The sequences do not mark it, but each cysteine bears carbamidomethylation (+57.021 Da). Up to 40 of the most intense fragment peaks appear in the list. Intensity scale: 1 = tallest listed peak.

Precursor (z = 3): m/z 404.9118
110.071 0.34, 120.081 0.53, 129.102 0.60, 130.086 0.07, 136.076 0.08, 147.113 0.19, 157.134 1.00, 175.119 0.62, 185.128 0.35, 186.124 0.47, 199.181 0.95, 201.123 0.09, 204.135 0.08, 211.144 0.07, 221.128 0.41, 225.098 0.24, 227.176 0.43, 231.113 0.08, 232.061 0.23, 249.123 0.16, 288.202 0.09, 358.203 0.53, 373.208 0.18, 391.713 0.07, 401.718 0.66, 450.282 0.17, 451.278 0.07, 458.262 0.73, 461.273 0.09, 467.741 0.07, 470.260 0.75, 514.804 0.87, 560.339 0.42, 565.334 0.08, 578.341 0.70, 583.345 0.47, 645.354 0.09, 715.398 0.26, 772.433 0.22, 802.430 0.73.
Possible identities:
  ALLLSHQFKR [0.99]
PTMs: none
Formula: C56H93N17O13
Theoretical neutral mass: 1211.7139 Da
Precursor mass error: -0.3 ppm
Intensity explained: 64%
Backbone bonds with an ion: 7 of 9
Protein: Transmembrane protein 201 (TMEM201, Q5SNT2)
Residues: 184-193
Measured neutral mass: 1211.714 Da
Peak labels: 110.07 [H immonium]; 120.08 [F immonium]; 157.13 [a2]; 175.12 [y1]; 185.13 [b2]; 199.18 [internal LL-CO]; 201.12 [internal LS]; 225.10 [internal SH]; 227.18 [internal LL]; 358.20 [y5++]; 401.72 [y6++]; 450.28 [y3]; 458.26 [y7++]; 514.80 [y8++]; 578.34 [y4]; 715.40 [y5]; 802.43 [y6]

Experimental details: The biological material was derived from Homo sapiens. Proteolytic enzyme: trypsin. Fragmented by HCD.